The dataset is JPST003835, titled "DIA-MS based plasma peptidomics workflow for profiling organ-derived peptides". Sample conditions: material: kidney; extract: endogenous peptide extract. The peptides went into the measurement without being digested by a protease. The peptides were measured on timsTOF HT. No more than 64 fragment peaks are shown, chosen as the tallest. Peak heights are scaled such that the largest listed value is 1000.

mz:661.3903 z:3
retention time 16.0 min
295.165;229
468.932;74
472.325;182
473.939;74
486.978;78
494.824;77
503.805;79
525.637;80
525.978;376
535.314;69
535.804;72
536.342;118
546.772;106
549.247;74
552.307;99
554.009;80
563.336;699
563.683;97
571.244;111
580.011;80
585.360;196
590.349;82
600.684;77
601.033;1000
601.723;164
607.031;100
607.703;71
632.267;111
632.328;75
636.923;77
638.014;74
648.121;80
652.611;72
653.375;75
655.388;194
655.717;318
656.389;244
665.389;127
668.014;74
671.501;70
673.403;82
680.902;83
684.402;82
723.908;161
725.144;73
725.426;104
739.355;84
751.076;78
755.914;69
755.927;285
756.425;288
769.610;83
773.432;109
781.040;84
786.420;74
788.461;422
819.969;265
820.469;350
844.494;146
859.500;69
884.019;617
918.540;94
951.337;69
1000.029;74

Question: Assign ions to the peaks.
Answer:
- 295.165: y2+ +LY
- 536.342: y4+ +KL
- 673.403: y5+ +H
- 585.360: y9++
- 755.927: y12++ +PDE
- 819.969: y13++ +K
- 884.019: y14++ +K
- 472.325: b4+
- 684.402: b6+ +PD
- 655.388: b11++
- 723.908: b12++ +H
- 844.494: b14++ +KL
- 655.717: precursor-NH3+++
- 756.425: y12++ 13C
- 820.469: y13++ 13C

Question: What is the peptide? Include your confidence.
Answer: SKKKPDELRNLHKLLY
Estimated probability: 99%

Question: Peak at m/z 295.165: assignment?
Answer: m/z 295.165 is assigned as y2+, that is, the last 2 residues (LY), charge 1+.

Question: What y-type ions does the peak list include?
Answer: y2, y4, y5, y9, y12, y13 and y14.

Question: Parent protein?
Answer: Protein DEK (Dek, Q7TNV0), residues 103 to 118.

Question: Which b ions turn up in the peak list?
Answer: b4, b6, b11, b12 and b14.